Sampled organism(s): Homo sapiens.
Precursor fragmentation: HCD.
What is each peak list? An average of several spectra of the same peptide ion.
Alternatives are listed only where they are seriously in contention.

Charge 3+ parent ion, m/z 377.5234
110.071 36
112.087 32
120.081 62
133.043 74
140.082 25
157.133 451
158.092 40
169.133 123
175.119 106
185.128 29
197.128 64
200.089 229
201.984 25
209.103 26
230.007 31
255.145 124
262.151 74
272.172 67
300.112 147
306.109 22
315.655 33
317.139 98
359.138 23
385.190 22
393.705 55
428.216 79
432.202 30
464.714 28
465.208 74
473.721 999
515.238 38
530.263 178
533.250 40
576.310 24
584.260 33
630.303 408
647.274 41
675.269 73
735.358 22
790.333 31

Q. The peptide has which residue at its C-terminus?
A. Arginine, symbol R.

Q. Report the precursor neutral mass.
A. By the relation M = (m/z − 1.00728) × 3, M is 1129.548 Da.

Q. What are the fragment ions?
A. y7²⁺ (473.721), a2 (157.133), y5 (630.303), y8²⁺ (530.263), y2-NH3 (255.145), y1 (175.119), internal-C[Carbamidomethyl]R (317.139), y7-NH3²⁺ (465.208), imm(C(cam)) (133.043), y2 (272.172), y6²⁺ (393.705), y4 (533.250), y1-NH3 (158.092), y4-H2O (515.238), y5²⁺ (315.655), imm(R-NH3) (112.087), y3 (432.202), b2 (185.128), y7-H2O²⁺ (464.714), internal-PTC[Carbamidomethyl] (359.138), y6-NH3²⁺ (385.190)

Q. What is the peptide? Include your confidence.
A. AIC[Carbamidomethyl]RPTC[Carbamidomethyl]PR
Match probability: 0.99

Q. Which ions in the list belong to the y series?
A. y1, y2, y3, y4, y5, y6, y7 and y8.